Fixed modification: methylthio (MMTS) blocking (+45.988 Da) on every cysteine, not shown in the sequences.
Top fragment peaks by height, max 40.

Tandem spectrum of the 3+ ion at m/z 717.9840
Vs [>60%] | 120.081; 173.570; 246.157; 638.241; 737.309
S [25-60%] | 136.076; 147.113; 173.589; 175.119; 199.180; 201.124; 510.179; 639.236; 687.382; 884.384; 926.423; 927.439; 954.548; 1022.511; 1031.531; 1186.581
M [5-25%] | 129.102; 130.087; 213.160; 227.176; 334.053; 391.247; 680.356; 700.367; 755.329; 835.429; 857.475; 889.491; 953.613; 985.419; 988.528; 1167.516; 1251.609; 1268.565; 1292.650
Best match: GPQLFHMDPSGTFVQCDAR
How sure: very strong
Modifications: only the fixed ones; Share of listed intensity explained: 43%; Cleavages seen: 9 of 18; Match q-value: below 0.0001; Protein match: Proteasome subunit alpha type-5 (Psma5, Q9Z2U1); Position in protein: 150-168; Taxon: Mus musculus; Measured neutral mass: 2150.930 Da
Ions assigned: y1 (175.119); y2 (246.157); y4 (510.179); y5 (638.241); y6 (737.309); y7 (884.384); y8 (985.419); b6 (680.356); b8 (926.423); b11 (1167.516); b12 (1268.565); F immonium (120.081)

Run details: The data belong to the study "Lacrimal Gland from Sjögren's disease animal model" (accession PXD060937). Sample species: Mus musculus. Experimental condition: material: lacrimal gland; strain: BALB/c; health: healthy control; time: 38 weeks of age; extract: urea lysate, S-Trap tryptic digest. The sample was digested using trypsin. How were the spectra acquired? On Orbitrap Fusion ETD, using HCD.